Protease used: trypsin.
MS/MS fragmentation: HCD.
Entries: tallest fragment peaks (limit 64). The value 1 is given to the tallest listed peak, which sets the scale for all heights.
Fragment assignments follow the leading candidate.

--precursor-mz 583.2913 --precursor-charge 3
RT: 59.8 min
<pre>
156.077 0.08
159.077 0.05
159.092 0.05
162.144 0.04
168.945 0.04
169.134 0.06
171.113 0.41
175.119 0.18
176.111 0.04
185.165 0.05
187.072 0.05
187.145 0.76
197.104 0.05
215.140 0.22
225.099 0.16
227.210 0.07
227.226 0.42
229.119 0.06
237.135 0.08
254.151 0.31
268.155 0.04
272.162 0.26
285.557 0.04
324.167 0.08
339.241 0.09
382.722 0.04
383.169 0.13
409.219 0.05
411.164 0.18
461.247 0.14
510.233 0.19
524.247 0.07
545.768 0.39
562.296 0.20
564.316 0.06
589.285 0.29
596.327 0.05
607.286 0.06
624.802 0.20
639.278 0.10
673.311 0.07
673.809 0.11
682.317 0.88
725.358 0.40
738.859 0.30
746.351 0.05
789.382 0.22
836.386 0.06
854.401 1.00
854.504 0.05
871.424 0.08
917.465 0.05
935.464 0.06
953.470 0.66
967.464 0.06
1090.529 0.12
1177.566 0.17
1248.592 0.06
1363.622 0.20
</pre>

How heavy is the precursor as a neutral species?
The calculation (m/z − 1.00728) × 3 returns 1746.852 Da.

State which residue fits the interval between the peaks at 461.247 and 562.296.
A gap of 101.049 fits threonine (T), residue mass 101.048.

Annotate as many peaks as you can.
y1 +R at 175.119; y4 +TAN at 461.247; y5 +T at 562.296; y6 +Y at 725.358; y7 +E at 854.401; y8 +V at 953.470; y9 +H at 1090.529; y9^2 at 545.768; y10 +S at 1177.566; y10^2 at 589.285; y11 +A at 1248.592; y11^2 at 624.802; y12 +N[+0.9840] at 1363.622; y12^2 at 682.317; y13^2 +I at 738.859; y14^2 +T at 789.382; b2 +GI at 171.113; b3 +T at 272.162; y7-H2O at 836.386; y8-H2O at 935.464; y12-H2O^2 at 673.311; y12-NH3^2 at 673.809; b3-H2O at 254.151; int. AS at 159.077; int. N[+0.9840]A at 187.072; int. IT-CO at 187.145; int. SH-CO at 197.104; int. IT at 215.140; int. SH at 225.099; int. IN[+0.9840] at 229.119; int. HV at 237.135; int. SHV at 324.167; int. N[+0.9840]ASH at 411.164

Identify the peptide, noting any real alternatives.
GITIN[+0.9840]ASHVEYTTANR
Estimated confidence: almost certain

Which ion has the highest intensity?
The identity of the m/z 854.401 peak is y7: the last 7 residues (EYTTANR), charge 1+.

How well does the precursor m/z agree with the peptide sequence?
A theoretical m/z of 583.2918 puts the error at -0.9 ppm.

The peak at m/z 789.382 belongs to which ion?
m/z 789.382 is y14^2: the last 14 residues (TINASHVEYTTANR), charge 2+.